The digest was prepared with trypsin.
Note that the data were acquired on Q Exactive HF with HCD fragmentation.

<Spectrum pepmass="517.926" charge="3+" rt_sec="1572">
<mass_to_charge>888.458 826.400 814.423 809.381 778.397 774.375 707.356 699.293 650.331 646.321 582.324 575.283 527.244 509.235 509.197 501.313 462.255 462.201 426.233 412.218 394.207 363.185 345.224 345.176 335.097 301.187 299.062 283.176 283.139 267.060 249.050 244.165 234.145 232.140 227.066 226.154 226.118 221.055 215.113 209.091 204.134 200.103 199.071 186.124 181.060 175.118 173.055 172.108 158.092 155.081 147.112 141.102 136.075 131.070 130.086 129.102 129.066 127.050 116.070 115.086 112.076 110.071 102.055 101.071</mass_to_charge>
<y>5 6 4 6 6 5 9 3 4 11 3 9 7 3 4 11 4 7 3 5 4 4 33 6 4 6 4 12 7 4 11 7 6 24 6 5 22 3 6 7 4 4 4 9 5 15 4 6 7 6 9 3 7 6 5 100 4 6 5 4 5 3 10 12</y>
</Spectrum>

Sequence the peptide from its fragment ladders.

Precursor neutral mass is 1550.756 Da (m/z 517.926, charge state 3+).

y series, read from the C-terminus, starting from water plus a proton (19.018):
y1 147.112: +128.094 = K
y2 234.145: +87.033 = S
y3 363.185: +129.040 = E
y4 462.255: +99.070 = V
y6 650.331: +188.076 = maybe G + M, or S + T; order not shown
y7 707.356: +57.025 = G
y8 778.397: +71.041 = A
Last y ion to MH+: 773.37 = residues not identified by this step

Here is the b series, read from the N-terminus and starting from a proton (1.007):
b? 462.201: +461.194 = residues not identified by this step
b? 575.283: +113.082 = L/I
b? 646.321: +71.038 = A
b? 774.375: +128.054 = Q

The steps fix [461.194 Da]LAQAG[188.076 Da]VESK, where a mass stands for residues that they leave open. I and L are not distinguished.

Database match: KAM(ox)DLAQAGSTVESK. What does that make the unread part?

Gap 461.194 -> KAM(ox)D (461.194)
Gap 188.076 -> ST (188.080)
The whole peptide comes to 1550.761 Da, against 1550.756 measured.

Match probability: 99%
Fragment assignments: 129.102 [y1-H2O] | 283.176 [b3-CH4SO] | 101.071 [Q immonium] | 646.321 [b6] | 102.055 [E immonium] | 707.356 [y7] | 147.112 [y1] | 575.283 [b5] | 462.201 [b4] | 778.397 [y8] | 345.176 [y3-H2O] | 234.145 [y2] | 774.375 [b7] | 130.086 [y1-NH3] | 650.331 [y6] | 462.255 [y4] | 363.185 [y3] | 582.324 [b6-CH4SO]